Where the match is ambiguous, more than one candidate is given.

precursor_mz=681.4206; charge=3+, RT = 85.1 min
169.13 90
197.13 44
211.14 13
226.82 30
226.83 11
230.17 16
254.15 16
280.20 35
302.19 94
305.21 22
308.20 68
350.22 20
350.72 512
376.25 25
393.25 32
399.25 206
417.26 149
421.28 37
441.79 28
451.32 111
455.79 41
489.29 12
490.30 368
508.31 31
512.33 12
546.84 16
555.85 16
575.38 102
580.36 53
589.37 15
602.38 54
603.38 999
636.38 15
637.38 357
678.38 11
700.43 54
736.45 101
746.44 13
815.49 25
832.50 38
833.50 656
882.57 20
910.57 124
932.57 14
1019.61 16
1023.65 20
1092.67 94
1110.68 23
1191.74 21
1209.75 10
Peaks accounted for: y1 +K(+304.21) = 451.32; y2 +E = 580.36; y3 +G = 637.38; y4 +V = 736.45; y5 +P = 833.50; y5++ = 417.26; y6 +V = 932.57; y7 +S = 1019.61; b1 +(+304.21)-A = 376.25; b2 +N = 490.30; b3 +L = 603.38; b4 +P = 700.43; b6 +PL = 910.57; b7 +L = 1023.65; b8 +S = 1110.68; b9 +V = 1209.75; y5-H2O = 815.49; b8-H2O = 1092.67; b9-H2O = 1191.74; a3 = 575.38; a6 = 882.57; int. VP-CO = 169.13; int. VP = 197.13; int. LP = 211.14; int. PVG = 254.15; int. LPP = 308.20; int. LPPL = 421.28; int. PPLLS = 508.31; cleaved tag = 305.21
Top candidate: (+304.21)-ANLPPLLSVPVGEK(+304.21)
Assignment confidence: confident
PTMs: a TMTpro tag on the N-terminus and a TMTpro tag on K14
Molecular formula: C82[13C]14H162N18[15N]4O25
Monoisotopic mass: 2041.2433 Da
Error: -1.6 ppm
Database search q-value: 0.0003
Neutral mass: 2041.240 Da
Stretches of unproven order: P5-L6

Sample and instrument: Proteolysis: trypsin. Data were collected on Orbitrap Fusion Lumos.